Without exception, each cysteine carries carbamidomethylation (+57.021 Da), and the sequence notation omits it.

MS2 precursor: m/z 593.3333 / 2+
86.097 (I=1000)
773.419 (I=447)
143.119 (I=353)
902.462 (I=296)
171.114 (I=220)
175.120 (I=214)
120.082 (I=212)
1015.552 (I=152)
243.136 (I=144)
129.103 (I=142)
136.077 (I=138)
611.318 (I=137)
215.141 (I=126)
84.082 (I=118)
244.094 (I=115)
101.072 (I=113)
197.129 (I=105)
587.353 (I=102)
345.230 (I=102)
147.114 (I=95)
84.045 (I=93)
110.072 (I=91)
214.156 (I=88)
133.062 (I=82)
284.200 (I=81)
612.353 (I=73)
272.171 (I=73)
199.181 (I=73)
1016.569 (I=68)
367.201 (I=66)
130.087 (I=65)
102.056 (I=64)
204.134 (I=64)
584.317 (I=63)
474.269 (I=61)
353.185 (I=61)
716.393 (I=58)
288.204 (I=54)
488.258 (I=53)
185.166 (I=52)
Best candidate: GILEGELEGIR
How sure: 99%
Error: +10.1 ppm; Bonds covered: 9 of 10; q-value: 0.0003; Protein: 2-amino-3-ketobutyrate coenzyme A ligase, mitochondrial (GCAT, O75600); Position in protein: 29-39; Organism: Homo sapiens; Residues whose order the peaks leave open: G1-I2
Peak identities:
  84.045 E-H2O immonium
  86.097 L/I immonium
  102.056 E immonium
  143.119 a2
  171.114 b2
  175.120 y1
  215.141 internal LE-CO
  243.136 internal LE
  284.200 b3
  288.204 y2
  345.230 y3
  474.269 y4
  587.353 y5
  716.393 y6
  773.419 y7
  902.462 y8
  1015.552 y9

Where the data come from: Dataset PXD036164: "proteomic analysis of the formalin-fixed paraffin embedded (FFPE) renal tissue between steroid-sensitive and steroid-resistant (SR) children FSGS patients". Sample from Homo sapiens. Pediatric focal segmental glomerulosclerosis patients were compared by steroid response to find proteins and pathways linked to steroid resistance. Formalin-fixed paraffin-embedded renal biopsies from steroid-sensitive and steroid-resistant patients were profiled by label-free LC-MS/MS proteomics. The sample: material: kidney biopsy, formalin-fixed paraffin-embedded; clinical group: focal segmental glomerulosclerosis (children). Enzymatic digestion was performed using trypsin. The peptide ions were fragmented by HCD; the mass spectrometer was Q Exactive HF.